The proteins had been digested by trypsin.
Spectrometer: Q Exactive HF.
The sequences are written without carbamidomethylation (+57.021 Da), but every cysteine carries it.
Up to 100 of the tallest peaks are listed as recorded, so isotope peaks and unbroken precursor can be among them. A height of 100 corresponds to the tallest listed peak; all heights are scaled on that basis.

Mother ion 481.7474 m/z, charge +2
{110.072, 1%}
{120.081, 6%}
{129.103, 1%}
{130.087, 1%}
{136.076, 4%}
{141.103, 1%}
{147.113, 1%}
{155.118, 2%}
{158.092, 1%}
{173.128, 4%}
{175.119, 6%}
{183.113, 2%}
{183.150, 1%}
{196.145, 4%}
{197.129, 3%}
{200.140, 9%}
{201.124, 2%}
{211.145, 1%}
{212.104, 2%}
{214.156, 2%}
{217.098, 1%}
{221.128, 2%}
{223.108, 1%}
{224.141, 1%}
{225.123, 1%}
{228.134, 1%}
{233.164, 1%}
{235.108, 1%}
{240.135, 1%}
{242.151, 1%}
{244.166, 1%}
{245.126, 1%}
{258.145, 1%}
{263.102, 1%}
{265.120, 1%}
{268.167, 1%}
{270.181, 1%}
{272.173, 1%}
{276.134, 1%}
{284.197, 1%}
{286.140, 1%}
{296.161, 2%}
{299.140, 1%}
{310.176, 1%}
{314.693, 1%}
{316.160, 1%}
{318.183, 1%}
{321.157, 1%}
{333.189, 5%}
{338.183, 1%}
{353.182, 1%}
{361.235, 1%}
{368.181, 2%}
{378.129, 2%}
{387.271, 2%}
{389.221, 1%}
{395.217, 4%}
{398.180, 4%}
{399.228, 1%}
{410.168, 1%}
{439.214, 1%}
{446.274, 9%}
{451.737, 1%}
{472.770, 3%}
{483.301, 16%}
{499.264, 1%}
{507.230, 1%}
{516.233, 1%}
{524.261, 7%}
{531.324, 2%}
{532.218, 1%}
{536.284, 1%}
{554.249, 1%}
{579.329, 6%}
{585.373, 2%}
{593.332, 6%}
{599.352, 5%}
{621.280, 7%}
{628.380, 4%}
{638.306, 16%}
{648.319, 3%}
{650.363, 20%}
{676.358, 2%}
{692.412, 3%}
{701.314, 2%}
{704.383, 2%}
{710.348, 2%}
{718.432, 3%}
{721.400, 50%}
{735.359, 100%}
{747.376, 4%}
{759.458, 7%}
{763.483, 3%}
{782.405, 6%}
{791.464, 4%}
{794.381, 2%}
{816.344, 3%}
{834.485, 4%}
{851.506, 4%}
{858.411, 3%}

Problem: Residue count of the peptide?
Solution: Residues: 7.

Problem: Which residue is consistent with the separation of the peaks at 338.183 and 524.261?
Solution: A difference of 186.078 is observed; it matches tryptophan (W), residue mass 186.079.

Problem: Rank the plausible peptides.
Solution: NIPNWYR
ID confidence: 99%

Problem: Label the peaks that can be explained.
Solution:
136.08	imm Y
158.09	y1-NH3
175.12	y1
183.15	int. IP-CO
200.14	a2
211.15	int. IP
212.10	int. PN
228.13	b2
321.16	y2-NH3
338.18	y2
368.18	y5^2+
398.18	int. PNW
524.26	y3
621.28	y4-NH3
638.31	y4
735.36	y5
Probable second peptide in the scan: QLAGFIASR, charge 2, m/z 481.78; its peaks: b2 242.15, y3 333.19, y4 446.27, y6 650.36, y7 721.40, y8 834.49